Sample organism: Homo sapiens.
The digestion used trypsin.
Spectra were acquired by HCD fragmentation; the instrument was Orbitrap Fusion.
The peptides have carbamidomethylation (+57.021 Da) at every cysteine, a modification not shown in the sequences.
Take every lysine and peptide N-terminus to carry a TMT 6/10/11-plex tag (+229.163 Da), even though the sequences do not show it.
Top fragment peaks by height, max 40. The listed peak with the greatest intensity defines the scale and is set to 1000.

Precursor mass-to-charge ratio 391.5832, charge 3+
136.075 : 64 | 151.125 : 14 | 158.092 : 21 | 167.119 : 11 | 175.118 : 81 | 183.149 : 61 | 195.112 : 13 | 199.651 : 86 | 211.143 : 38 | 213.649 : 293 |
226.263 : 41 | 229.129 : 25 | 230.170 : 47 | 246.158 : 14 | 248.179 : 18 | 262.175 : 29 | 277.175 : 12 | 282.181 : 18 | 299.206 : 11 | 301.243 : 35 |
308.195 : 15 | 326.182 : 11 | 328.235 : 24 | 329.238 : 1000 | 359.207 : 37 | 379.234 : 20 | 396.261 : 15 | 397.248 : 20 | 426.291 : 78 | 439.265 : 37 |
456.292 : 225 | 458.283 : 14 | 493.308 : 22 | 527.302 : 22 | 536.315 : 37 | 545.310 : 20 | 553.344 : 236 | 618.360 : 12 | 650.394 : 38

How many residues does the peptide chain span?
Its length is 9 residues.

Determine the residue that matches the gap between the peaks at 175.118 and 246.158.
A gap of 71.040 fits alanine (A), residue mass 71.037.

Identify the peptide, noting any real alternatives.
VPPPPPIAR
Reliability: high

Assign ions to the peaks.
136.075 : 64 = n/a | 151.125 : 14 = n/a | 158.092 : 21 = y1-NH3 | 167.119 : 11 = int(PP-CO) | 175.118 : 81 = y1 | 183.149 : 61 = int(PI-CO) | 195.112 : 13 = int(PP) | 199.651 : 86 = n/a | 211.143 : 38 = int(PI) | 213.649 : 293 = n/a |
226.263 : 41 = n/a | 229.129 : 25 = y2-NH3 | 230.170 : 47 = tag ion | 246.158 : 14 = y2 | 248.179 : 18 = n/a | 262.175 : 29 = n/a | 277.175 : 12 = y5++ | 282.181 : 18 = int(PIA) | 299.206 : 11 = n/a | 301.243 : 35 = a1 |
308.195 : 15 = int(PPI) | 326.182 : 11 = n/a | 328.235 : 24 = n/a | 329.238 : 1000 = b1 | 359.207 : 37 = n/a | 379.234 : 20 = int(PPIA) | 396.261 : 15 = n/a | 397.248 : 20 = n/a | 426.291 : 78 = b2 | 439.265 : 37 = y4-NH3 |
456.292 : 225 = y4 | 458.283 : 14 = n/a | 493.308 : 22 = n/a | 527.302 : 22 = n/a | 536.315 : 37 = y5-NH3 | 545.310 : 20 = n/a | 553.344 : 236 = y5 | 618.360 : 12 = n/a | 650.394 : 38 = y6

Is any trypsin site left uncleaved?
There are none.

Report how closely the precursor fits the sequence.
Referenced to the computed m/z of 391.5833, the error is -0.2 ppm.

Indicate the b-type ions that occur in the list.
b1 and b2.